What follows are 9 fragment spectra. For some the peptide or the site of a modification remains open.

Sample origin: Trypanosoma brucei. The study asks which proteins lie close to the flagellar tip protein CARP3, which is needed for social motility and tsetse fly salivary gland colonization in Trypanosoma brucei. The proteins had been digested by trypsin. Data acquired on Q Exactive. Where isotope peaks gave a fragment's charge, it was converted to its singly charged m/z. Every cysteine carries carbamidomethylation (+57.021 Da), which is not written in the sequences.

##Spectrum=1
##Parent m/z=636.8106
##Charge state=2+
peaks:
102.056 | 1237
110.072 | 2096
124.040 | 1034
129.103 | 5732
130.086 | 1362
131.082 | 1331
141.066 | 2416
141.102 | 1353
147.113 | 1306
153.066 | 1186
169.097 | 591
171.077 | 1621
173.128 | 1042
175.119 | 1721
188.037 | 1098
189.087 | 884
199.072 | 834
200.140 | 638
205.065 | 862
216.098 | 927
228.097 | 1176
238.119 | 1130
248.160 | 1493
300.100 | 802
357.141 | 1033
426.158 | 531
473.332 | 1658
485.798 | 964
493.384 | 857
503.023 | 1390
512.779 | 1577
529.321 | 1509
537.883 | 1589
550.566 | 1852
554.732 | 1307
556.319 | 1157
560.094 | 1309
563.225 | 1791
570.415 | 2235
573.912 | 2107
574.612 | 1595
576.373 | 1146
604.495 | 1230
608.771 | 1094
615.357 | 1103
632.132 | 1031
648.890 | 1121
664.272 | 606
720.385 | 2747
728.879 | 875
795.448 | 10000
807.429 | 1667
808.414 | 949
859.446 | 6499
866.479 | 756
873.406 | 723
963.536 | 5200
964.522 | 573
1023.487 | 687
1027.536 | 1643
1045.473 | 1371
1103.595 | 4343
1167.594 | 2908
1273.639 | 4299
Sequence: unidentified

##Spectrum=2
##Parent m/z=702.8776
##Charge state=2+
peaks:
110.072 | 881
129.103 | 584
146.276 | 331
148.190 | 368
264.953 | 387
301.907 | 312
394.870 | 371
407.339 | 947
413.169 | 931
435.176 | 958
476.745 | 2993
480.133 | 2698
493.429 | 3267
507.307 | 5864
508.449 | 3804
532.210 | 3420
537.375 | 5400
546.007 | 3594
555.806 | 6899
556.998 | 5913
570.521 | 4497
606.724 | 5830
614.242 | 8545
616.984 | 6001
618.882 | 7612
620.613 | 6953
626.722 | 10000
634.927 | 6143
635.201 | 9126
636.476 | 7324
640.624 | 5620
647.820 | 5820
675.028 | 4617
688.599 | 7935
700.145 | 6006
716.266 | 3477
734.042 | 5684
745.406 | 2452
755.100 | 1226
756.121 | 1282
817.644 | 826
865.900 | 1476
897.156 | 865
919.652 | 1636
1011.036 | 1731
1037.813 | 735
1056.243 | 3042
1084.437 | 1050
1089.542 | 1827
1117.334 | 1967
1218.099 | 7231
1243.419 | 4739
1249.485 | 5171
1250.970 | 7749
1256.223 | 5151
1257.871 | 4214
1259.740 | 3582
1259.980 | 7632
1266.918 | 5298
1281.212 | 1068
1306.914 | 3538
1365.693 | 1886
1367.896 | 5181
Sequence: unassigned

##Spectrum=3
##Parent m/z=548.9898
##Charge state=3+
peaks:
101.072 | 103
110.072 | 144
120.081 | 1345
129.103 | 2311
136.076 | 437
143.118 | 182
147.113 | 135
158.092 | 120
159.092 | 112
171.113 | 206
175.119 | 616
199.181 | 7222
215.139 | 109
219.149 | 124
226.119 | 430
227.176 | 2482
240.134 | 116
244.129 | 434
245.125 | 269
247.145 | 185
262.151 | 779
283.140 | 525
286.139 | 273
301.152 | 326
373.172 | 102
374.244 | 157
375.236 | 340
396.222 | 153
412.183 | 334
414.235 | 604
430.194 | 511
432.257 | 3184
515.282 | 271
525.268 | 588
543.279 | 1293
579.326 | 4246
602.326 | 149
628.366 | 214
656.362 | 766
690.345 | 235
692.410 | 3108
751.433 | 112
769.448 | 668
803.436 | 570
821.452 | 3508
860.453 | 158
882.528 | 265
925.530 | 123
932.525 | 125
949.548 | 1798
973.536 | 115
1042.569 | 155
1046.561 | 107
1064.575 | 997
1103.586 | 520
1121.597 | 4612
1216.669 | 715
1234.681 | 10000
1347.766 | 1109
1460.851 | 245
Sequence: ISSLRRSLSNVVASR
Certainty: 55%
Fragment ions: y1-NH3 (158.092) | y1 (175.119) | y2-NH3 (245.125) | y2 (262.151) | y4 (432.257) | b13++ (692.410) | y9 (932.525)

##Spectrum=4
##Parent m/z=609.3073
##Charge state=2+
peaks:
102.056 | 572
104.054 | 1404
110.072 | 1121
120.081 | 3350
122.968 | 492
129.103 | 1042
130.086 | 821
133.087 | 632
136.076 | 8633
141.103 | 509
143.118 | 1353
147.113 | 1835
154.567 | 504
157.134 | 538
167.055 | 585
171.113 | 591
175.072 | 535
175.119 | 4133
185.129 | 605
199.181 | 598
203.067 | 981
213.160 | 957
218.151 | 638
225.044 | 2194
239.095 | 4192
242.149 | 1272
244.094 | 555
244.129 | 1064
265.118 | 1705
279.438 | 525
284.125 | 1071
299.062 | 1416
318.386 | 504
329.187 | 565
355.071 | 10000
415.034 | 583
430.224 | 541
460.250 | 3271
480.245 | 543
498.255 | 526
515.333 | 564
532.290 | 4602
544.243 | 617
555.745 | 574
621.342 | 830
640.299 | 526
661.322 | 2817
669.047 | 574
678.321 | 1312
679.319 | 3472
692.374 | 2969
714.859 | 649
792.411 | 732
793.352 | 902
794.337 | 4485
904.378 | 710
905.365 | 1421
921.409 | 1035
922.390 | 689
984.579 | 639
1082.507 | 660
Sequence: none found

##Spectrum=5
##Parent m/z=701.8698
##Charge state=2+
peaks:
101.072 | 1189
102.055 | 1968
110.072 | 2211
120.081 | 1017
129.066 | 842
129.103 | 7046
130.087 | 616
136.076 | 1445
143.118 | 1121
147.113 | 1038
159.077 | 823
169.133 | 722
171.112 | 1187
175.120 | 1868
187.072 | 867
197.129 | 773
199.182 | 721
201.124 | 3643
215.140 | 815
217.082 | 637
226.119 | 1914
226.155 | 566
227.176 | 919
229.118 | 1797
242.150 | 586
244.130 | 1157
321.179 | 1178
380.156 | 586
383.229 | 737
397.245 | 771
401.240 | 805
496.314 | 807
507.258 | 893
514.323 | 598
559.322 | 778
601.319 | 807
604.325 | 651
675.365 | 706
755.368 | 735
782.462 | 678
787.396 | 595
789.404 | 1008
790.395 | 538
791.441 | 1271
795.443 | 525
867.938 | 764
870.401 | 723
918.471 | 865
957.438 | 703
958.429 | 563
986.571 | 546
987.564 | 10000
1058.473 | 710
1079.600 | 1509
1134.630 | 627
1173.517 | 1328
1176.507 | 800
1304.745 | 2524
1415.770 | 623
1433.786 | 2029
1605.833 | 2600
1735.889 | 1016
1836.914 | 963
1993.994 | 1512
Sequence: unassigned

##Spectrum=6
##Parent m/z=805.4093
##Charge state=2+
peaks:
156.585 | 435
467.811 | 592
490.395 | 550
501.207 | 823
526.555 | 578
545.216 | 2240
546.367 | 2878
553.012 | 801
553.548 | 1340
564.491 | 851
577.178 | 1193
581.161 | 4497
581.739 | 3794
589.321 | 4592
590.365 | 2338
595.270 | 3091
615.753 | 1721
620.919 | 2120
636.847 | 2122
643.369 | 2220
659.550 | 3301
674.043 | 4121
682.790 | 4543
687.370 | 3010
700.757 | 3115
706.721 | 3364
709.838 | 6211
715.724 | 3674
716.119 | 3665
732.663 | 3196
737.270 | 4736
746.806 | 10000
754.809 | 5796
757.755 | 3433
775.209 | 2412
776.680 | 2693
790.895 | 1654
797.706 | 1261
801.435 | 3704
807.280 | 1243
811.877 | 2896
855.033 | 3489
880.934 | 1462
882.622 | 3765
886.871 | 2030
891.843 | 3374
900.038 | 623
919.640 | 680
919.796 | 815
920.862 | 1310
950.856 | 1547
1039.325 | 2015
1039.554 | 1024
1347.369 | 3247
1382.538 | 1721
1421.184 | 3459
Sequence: unassigned

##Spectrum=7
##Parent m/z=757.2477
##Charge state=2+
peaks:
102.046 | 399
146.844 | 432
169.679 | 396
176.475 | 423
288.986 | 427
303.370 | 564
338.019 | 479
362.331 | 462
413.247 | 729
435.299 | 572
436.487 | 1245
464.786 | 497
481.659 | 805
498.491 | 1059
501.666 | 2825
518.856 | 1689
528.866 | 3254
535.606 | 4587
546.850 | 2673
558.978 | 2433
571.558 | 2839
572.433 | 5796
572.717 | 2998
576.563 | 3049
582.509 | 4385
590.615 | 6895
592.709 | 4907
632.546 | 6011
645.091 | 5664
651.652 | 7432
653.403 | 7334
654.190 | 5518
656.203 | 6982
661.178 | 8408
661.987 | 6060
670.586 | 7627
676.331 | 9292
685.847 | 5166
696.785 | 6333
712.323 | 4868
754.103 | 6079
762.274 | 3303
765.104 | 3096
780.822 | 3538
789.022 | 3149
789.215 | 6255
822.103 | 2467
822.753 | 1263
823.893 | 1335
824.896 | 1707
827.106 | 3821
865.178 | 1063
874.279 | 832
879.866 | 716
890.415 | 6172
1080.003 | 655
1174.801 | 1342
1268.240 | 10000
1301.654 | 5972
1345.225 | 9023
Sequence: no confident match

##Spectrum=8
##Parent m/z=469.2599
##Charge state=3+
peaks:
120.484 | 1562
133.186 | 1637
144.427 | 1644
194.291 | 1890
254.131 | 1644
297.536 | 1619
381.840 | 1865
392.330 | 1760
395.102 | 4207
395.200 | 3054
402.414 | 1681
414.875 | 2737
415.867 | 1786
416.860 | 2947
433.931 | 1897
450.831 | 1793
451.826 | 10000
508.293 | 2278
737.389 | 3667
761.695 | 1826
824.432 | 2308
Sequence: unknown

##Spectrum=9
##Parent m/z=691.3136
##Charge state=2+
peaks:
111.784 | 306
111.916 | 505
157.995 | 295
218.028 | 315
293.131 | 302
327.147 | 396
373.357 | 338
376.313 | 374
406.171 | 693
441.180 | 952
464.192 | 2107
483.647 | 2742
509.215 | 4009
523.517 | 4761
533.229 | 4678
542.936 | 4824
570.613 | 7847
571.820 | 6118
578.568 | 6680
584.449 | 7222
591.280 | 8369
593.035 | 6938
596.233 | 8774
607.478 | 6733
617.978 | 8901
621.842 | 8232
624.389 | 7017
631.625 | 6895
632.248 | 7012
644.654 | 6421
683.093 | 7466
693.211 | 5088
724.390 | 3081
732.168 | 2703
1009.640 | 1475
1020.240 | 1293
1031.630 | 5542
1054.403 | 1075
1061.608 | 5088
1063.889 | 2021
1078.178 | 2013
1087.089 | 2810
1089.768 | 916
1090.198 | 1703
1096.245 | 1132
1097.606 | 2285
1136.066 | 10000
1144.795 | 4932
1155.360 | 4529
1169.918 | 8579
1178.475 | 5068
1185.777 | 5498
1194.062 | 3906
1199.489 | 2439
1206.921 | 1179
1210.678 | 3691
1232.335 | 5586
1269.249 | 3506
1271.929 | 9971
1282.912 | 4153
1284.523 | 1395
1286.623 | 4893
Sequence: unidentified